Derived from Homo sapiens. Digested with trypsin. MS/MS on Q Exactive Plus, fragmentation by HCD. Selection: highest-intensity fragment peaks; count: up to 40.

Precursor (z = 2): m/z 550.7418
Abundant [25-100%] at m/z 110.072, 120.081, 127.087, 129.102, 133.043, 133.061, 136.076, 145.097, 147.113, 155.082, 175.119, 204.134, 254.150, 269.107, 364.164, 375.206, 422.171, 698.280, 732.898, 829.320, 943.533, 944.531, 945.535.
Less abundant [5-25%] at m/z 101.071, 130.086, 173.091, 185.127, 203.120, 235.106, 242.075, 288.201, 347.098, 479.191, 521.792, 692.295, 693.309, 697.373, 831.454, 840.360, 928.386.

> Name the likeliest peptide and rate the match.
ATVMFEC[Carbamidomethyl]DK
Reliability: 99%

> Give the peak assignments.
Imm-F (120.081); y1-18 (129.102); b2-18 (155.082); y5 (698.280); y6 (829.320); y1 (147.113); b3-18 (254.150); a2 (145.097); Imm-C(cam) (133.043); y3 (422.171); y1-17 (130.086); y7 (928.386); b2 (173.091)

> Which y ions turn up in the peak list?
y1, y3, y5, y6 and y7.

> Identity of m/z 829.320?
For m/z 829.320, the assignment is y6: the last 6 residues (MFECDK), charge 1+.

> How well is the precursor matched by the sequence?
Taking 550.7412 as the calculated m/z, the error equals +1.1 ppm.

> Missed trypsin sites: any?
None.